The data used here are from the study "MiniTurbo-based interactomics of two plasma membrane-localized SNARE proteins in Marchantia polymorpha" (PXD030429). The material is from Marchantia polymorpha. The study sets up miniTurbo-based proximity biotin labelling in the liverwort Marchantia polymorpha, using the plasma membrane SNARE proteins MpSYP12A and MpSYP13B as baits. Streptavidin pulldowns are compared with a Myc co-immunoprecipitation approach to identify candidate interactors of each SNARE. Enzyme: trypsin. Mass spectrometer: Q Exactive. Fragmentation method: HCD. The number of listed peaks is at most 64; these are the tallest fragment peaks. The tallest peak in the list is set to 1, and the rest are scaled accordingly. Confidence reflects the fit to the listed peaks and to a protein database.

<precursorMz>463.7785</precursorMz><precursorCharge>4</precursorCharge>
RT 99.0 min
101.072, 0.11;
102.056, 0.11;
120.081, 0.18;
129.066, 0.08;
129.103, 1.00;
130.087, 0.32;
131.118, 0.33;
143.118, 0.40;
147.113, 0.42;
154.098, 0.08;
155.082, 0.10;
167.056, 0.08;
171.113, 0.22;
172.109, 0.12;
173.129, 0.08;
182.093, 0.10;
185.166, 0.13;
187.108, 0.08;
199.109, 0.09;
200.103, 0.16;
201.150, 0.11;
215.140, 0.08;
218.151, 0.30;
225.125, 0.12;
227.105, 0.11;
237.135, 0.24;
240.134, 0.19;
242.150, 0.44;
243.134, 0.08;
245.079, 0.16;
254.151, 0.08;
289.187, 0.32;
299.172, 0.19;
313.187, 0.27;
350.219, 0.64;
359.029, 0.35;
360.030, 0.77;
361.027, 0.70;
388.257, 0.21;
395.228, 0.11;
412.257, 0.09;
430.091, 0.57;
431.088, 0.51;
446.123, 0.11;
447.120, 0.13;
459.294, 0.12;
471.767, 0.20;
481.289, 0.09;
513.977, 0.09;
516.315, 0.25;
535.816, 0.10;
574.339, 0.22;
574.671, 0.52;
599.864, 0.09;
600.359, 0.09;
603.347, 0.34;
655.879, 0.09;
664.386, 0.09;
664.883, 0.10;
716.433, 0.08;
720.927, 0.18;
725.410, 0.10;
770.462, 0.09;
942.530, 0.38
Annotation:
| m/z | ion |
|---|---|
| 101.072 | immonium Q |
| 102.056 | immonium E |
| 129.103 | y1-18 |
| 130.087 | y1-17 |
| 147.113 | y1 |
| 218.151 | y2 |
| 225.125 | b2-17 |
| 242.150 | b2 |
| 289.187 | y3 |
| 299.172 | int QAV |
| 313.187 | b3 |
| 388.257 | y4 |
| 395.228 | b4-17 |
| 412.257 | b4 |
| 459.294 | y5 |
| 471.767 | y10(2+) |
| 513.977 | y15(3+) |
| 516.315 | y6 |
| 535.816 | y11(2+) |
| 599.864 | y12(2+) |
| 603.347 | y7 |
| 655.879 | y13-17(2+) |
| 664.386 | y13(2+) |
| 664.883 | y13(2+) 13C |
| 716.433 | y8 |
| 720.927 | y14(2+) |
| 770.462 | y15(2+) |
| 942.530 | y10 |
Possible peptides: {"IQAVIEKKPELSGAVAAK": "confident"}
Mods: none
Precursor mass error: +1.0 ppm
Share of listed intensity explained: 44%
Bonds covered: 15 of 17
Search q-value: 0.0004
Measured neutral mass: 1851.085 Da